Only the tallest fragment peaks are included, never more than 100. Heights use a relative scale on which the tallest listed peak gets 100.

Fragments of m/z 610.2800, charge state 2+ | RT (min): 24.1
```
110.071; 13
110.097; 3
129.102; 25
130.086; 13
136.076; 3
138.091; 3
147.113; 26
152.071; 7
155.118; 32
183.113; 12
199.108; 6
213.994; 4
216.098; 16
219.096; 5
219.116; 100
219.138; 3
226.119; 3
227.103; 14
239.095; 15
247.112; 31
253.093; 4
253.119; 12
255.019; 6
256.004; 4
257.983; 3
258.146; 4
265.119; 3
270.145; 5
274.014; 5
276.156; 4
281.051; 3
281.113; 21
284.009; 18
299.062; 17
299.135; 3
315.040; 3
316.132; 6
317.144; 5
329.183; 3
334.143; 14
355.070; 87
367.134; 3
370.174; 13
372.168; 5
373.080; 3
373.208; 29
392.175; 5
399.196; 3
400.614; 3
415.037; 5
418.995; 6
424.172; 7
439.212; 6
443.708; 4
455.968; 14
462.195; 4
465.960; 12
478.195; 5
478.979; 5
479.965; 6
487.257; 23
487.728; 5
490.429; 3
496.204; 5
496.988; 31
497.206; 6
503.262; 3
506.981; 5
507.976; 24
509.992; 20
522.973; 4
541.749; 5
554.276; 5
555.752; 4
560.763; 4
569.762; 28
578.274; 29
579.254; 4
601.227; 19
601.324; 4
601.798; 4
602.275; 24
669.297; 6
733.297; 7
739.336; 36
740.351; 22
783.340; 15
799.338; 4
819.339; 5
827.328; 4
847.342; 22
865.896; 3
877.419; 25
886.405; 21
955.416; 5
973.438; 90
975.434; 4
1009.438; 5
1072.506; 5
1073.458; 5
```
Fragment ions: y1 (147.113) | y2 (276.156) | y3 (373.208) | y4 (487.257) | y5 (602.275) | y6 (739.336) | y6(2+) (370.174) | y7 (886.405) | y7(2+) (443.708) | y8 (973.438) | y9 (1072.506) | b2 (247.112) | b3 (334.143) | b6 (733.297) | b7 (847.342) | b7(2+) (424.172) | y1-H2O (129.102) | y1-NH3 (130.086) | y2-H2O (258.146) | b2-CH4SO (183.113) | b3-CH4SO (270.145) | b3-H2O (316.132) | b5-CH4SO (554.276) | b6-CH4SO (669.297) | b7-CH4SO (783.340) | b9-CH4SO (1009.438) | a2 (219.116) | parent-CH4SO(2+) (578.274) | internal HDN (367.134) | internal SFH (372.168) | H immonium (110.071)
Possible sequences:
#1 M(ox)VSFHDNPEK, 0.90
Chemical formula: C52H78N14O18S | Monoisotopic mass: 1218.5339 Da | Bond coverage: 9 of 9 | From protein: COP9 signalosome complex subunit 3 (COPS3, Q9UNS2) | Species: Homo sapiens | Residues whose order the peaks leave open: none

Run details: Organism: Homo sapiens. Peptide fragmentation: HCD.